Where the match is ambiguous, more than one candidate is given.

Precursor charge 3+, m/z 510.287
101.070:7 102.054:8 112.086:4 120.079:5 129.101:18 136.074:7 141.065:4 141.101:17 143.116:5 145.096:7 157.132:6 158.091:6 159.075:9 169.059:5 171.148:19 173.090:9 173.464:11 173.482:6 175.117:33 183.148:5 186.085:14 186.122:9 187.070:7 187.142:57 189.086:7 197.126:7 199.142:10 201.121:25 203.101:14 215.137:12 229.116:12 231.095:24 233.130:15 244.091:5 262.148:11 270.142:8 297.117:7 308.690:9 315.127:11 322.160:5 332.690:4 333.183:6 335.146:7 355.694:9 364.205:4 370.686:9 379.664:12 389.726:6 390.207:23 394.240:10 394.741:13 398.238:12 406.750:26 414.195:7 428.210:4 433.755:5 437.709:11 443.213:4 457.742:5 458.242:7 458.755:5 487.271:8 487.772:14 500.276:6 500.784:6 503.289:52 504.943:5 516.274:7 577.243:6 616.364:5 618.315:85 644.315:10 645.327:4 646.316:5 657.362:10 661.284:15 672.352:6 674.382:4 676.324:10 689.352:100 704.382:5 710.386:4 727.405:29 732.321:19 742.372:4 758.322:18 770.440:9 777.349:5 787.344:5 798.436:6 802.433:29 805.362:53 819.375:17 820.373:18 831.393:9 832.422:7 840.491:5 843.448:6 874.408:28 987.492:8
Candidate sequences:
- [+57.0215]-KKVEGQLADLQSR | 50%
- KKVE[+57.0215]GQLADLQSR | 5%
- K[+57.0215]KVEGQLADLQSR | 5%
- KK[+57.0215]VEGQLADLQSR | 5%
Observed mass: 1527.839 Da
Identified fragments (first sequence):
101.070 imm Q
102.054 imm E
112.086 imm R-NH3
158.091 y1-NH3+
175.117 y1+
186.122 b1+
262.148 y2+
297.117 internal EGQ-H2O
315.127 internal EGQ
355.694 b6-NH3++
364.205 b6++
390.207 y3+
414.195 internal VEGQ
428.210 internal EGQL
503.289 y4+
618.315 y5+
689.352 y6+
727.405 b6+
802.433 y7+
840.491 b7+

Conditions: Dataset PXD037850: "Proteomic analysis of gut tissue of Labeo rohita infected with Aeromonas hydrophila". The material is from Labeo rohita. The sample: material: intestine tissue; treatment: vehicle (PBS injection); time: 48 hours post infection. Protease used: trypsin. Instrument used: Orbitrap Fusion. Fragmentation used: HCD.